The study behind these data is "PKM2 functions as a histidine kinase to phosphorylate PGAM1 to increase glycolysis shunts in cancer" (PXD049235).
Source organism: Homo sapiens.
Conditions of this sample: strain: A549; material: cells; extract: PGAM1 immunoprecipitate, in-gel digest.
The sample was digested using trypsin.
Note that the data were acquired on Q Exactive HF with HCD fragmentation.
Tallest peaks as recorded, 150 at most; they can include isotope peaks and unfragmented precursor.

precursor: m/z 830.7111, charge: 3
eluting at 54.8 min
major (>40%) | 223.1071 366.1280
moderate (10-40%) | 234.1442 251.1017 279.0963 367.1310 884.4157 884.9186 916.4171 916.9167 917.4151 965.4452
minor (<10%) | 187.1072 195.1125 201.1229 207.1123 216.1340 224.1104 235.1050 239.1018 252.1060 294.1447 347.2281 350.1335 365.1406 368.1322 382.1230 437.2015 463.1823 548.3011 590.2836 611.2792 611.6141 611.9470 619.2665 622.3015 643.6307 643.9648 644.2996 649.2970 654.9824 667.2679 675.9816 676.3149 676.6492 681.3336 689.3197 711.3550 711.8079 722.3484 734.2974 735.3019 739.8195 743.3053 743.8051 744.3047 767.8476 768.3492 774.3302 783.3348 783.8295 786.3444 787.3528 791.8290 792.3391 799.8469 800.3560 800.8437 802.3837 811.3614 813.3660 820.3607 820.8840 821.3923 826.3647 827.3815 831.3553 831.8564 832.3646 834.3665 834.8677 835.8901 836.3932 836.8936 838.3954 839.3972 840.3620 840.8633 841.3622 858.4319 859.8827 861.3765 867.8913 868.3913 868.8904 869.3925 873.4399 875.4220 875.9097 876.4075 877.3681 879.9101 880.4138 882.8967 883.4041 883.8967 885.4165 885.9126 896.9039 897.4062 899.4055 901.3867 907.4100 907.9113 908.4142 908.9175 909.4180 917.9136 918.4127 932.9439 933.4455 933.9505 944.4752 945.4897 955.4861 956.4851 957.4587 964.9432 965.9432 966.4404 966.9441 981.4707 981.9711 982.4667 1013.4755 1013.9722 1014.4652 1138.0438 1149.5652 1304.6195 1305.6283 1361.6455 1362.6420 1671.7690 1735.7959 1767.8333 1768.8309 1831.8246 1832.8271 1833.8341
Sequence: SYDVPPPPM(ox)EPDH(cam)PFYSNISK [65%] or SYDVPPPP(ox)MEPDH(cam)PFYSNISK [5%]
Too few site-determining ions to place the modification firmly.
Fragment ions for the leading candidate: internal-PP at 195.11, internal-IS at 201.12, y2-H2O at 216.13, a2 at 223.11, a2 13C at 224.11, y2 at 234.14, b2 at 251.10, b2 13C at 252.11, internal-YD at 279.10, y3 at 347.23, b3 at 366.13, b3 13C at 367.13, b3 13C2 at 368.13, y5 at 548.30, internal-PFYSNI at 722.35, y14-CH4SO^2 at 835.89, y14-CH4SO^2 13C at 836.39, y14-CH4SO^2 13C2 at 836.89, y7 at 858.43, y14^2 at 867.89, y14^2 13C at 868.39, y14^2 13C2 at 868.89, y14^2 13C3 at 869.39, y15-CH4SO^2 at 884.42, y15-CH4SO^2 13C at 884.92, y15-CH4SO^2 13C2 at 885.42, y15-CH4SO^2 13C3 at 885.91, y15-H2O^2 at 907.41, y15-H2O^2 13C at 907.91, y15-H2O^2 13C2 at 908.41, y15-H2O^2 13C3 at 908.92, y15^2 at 916.42, y15^2 13C at 916.92, y15^2 13C2 at 917.42, y15^2 13C3 at 917.91, y16-CH4SO^2 at 932.94, y16-CH4SO^2 13C at 933.45, y16-CH4SO^2 13C2 at 933.95, y8 at 955.49, y8 13C at 956.49, y16^2 at 964.94, y16^2 13C at 965.45, y16^2 13C2 at 965.94, y16^2 13C3 at 966.44, y17-CH4SO^2 at 981.47, y17-CH4SO^2 13C at 981.97, y17-CH4SO^2 13C2 at 982.47, y17^2 at 1013.48, y17^2 13C at 1013.97, y17^2 13C2 at 1014.47, y9 at 1149.57, y11 at 1361.65, y11 13C at 1362.64, y15-CH4SO at 1767.83, y15-CH4SO 13C at 1768.83, y15 at 1831.82, y15 13C at 1832.83, y15 13C2 at 1833.83